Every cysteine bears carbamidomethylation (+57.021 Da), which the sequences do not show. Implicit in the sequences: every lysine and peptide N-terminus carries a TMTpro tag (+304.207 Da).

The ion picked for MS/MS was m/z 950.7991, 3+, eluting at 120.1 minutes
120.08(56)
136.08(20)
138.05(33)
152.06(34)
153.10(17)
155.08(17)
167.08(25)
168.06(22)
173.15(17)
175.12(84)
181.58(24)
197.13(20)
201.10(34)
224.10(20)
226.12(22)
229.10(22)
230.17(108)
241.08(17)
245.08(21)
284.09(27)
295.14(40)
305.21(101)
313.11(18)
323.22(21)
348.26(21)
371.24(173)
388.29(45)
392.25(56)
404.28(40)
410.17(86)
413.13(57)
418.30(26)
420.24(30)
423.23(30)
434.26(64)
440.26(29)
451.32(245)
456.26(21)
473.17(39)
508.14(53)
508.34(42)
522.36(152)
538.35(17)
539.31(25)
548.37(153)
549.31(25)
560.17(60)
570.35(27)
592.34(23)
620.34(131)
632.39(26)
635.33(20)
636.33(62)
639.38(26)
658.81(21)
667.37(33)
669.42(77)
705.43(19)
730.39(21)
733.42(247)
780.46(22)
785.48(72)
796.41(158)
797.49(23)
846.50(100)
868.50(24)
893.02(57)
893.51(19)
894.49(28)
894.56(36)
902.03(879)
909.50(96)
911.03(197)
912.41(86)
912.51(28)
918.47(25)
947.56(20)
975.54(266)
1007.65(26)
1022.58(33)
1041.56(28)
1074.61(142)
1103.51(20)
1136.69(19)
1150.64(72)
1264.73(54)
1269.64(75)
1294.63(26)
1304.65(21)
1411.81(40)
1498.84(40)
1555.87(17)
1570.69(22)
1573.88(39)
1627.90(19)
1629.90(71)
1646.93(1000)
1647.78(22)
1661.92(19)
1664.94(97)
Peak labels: y1+ (451.32), y2+ (522.36), y3+ (669.42), y4+ (797.49), y5+ (912.51), y6+ (1041.56), y8+ (1269.64), y8++ (635.33), b1+ (434.26), b2+ (620.34), b3+ (733.42), b4+ (846.50), b5+ (975.54), b6+ (1074.61), y4-NH3+ (780.46), a2+ (592.34), a3+ (705.43), a5+ (947.56), int. DPME (473.17), int. PGS[Phospho]AD (508.14), immonium F (120.08), tag ion (305.21)
Suggested sequence: EWLIEVPGS[Phospho]ADPMEDQFAK
Probability: 0.99
Formula: C113[13C]14H195N24[15N]4O41PS
Monoisotopic mass: 2849.3844 Da
Error: -3.1 ppm
Intensity explained: 27%
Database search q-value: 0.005
Species: Mus musculus
Residues whose order the peaks leave open: P7-D11, P12-M13

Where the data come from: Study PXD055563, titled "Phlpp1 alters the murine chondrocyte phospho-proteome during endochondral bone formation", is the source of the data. The sample derives from Mus musculus. Recorded for this sample: material: chondrocytes; extract: phosphopeptide enriched (Fe-NTA); fraction: 08. Proteins were cut into peptides with trypsin. Instrument of acquisition: Orbitrap Fusion Lumos.